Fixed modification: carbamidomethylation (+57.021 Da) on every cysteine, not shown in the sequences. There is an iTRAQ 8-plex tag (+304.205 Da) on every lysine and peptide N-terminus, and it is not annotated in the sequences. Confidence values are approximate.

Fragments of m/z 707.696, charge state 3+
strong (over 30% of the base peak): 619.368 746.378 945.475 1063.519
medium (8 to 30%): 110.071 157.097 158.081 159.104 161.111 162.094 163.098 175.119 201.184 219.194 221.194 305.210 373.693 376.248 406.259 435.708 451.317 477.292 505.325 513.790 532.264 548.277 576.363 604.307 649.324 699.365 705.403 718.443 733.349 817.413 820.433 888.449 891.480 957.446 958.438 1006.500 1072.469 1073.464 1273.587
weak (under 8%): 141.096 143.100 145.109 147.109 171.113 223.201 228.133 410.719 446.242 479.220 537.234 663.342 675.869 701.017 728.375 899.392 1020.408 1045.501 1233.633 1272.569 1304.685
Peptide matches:
- ATVEDAN[Deamidated]GLGAAPTTASGGR (0.99)
Modifications: deamidation on N7
Formula: C80[13C]7H145N26[15N]O34
Matched intensity: 51%
Protein: Mucin-associated surface protein (MASP1, B7G1A2)
Order not fixed by the main ion series: T15-G19
Annotated peaks: {"171.11": "internal GL", "175.12": "y1", "228.13": "internal GLG", "305.21": "tag ion", "373.69": "y8++", "376.25": "b1", "477.29": "b2", "548.28": "y6", "576.36": "b3", "649.32": "y7", "705.40": "b4", "728.38": "y8-H2O", "746.38": "y8", "817.41": "y9", "820.43": "b5", "888.45": "y10", "891.48": "b6", "945.48": "y11", "1006.50": "b7", "1045.50": "b8-H2O", "1063.52": "b8", "1233.63": "b10"}

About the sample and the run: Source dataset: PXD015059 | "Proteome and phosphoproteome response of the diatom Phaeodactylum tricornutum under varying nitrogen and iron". Material from Phaeodactylum tricornutum was analysed. The sample: material: cells. Peptides were generated by digestion with trypsin. For these measurements the instrument was LTQ Orbitrap Velos.